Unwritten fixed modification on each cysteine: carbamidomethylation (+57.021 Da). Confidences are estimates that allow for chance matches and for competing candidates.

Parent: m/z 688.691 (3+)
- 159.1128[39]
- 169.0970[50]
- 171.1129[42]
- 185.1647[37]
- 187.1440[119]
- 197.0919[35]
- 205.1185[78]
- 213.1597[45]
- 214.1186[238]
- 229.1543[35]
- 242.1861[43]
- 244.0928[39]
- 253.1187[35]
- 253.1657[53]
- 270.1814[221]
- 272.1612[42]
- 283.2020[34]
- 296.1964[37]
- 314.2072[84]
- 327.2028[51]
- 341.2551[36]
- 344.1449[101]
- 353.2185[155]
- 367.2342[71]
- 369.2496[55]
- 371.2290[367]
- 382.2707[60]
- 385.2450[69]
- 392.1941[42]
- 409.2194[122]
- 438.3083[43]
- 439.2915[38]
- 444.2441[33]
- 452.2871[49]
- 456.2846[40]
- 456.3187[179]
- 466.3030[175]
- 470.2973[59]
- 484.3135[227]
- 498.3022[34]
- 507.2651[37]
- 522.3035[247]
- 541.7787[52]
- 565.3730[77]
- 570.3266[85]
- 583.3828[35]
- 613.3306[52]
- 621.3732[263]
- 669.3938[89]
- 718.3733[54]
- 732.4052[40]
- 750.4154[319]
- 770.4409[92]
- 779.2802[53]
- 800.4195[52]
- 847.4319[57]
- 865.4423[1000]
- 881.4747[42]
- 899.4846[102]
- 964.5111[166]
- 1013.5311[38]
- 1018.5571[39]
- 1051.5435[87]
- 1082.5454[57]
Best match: VNIKDVTENSVDEVIRSF, confident, 99%
Modifications: none | Calculated mass: 2063.0535 Da | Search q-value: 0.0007 | From protein: 3-hydroxyisobutyryl-CoA hydrolase, mitochondrial (hach-1, Q19278) | Residues: 233-250 | Species: Caenorhabditis elegans | Precursor neutral mass: 2063.051 Da
Assignments:
253.1187: y2
409.2194: y3
522.3035: y4
621.3732: y5
750.4154: y6
865.4423: y7
964.5111: y8
1051.5435: y9
214.1186: b2
327.2028: b3
570.3266: b5
669.3938: b6
770.4409: b7
899.4846: b8
1013.5311: b9
507.2651: b9++
392.1941: y3-NH3
732.4052: y6-H2O
847.4319: y7-H2O
197.0919: b2-NH3
881.4747: b8-H2O
1082.5454: b10-H2O
541.7787: b10-H2O++
185.1647: int(VI-CO)
213.1597: int(VI)
242.1861: int(IK)
244.0928: int(EN)
344.1449: int(VDE)
444.2441: int(KDVT)
456.2846: int(IKDV)
498.3022: int(EVIR)

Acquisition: The sample analysed here came from Caenorhabditis elegans. Sample details: strain: syp-4::ha(ie29); gfp::cosa-1(meIs8); genotype: HA-tagged SYP-4, GFP-tagged COSA-1; material: meiotic nuclei from germline; time: young adult (48 hours after L1); medium: peptone-enriched nematode growth medium with E. coli OP50; treatment: bait: anti-HA antibody (SYP-4::HA); extract: anti-HA immunoprecipitation, in-gel digestion. Proteolysis: chymotrypsin.